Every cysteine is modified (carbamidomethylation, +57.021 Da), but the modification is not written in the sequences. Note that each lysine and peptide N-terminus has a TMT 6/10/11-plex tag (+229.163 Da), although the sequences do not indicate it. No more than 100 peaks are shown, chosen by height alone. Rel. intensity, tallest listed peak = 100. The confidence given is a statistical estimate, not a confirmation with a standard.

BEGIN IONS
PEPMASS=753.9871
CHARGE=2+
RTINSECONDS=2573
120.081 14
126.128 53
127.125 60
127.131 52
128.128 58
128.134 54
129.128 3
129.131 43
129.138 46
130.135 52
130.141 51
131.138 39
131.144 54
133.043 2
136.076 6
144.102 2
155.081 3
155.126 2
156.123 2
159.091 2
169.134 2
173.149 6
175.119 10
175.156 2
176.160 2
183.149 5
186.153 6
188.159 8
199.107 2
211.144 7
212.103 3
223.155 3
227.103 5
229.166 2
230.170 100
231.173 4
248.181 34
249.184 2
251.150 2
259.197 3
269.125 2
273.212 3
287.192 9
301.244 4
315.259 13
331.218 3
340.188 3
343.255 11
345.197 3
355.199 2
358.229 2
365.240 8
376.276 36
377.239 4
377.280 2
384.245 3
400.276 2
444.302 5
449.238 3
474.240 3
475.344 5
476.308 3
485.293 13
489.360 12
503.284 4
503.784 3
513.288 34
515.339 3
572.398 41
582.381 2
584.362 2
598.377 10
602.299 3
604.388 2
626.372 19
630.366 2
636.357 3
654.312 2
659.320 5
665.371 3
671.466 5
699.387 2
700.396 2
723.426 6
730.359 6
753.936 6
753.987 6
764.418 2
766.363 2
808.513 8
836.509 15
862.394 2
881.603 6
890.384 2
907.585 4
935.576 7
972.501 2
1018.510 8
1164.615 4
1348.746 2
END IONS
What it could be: {"GPELPLVPVK": "near certain"}
Mods: only the fixed ones
Formula: C66[13C]8H125N13[15N]2O17
Calculated monoisotopic mass: 1505.9587 Da
Share of listed intensity explained: 75%
Cleavages seen: 9 of 9
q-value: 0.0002
Species: Rattus norvegicus
Observed mass: 1505.960 Da
Residues the ladder does not order: none
What each peak is: 126.128 is reporter; 127.125 is reporter; 127.131 is reporter; 128.128 is reporter; 128.134 is reporter; 129.128 is reporter; 129.131 is reporter; 129.138 is reporter; 130.135 is reporter; 130.141 is reporter; 131.138 is reporter; 131.144 is reporter; 230.170 is tag ion; 231.173 is tag ion+i; 259.197 is a1; 287.192 is b1; 340.188 is int(PEL); 376.276 is y1; 377.280 is y1+i; 384.245 is b2; 475.344 is y2; 485.293 is a3; 513.288 is b3; 572.398 is y3; 598.377 is a4; 626.372 is b4; 671.466 is y4; 723.426 is b5; 753.987 is precursor^2; 808.513 is a6; 836.509 is b6; 881.603 is y6; 907.585 is a7; 935.576 is b7

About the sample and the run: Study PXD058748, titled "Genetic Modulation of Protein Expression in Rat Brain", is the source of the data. Taxon: Rattus norvegicus. Recorded for this sample: material: whole brain. Peptides were generated by digestion with trypsin. The instrument was Orbitrap Fusion, and the fragmentation method was HCD.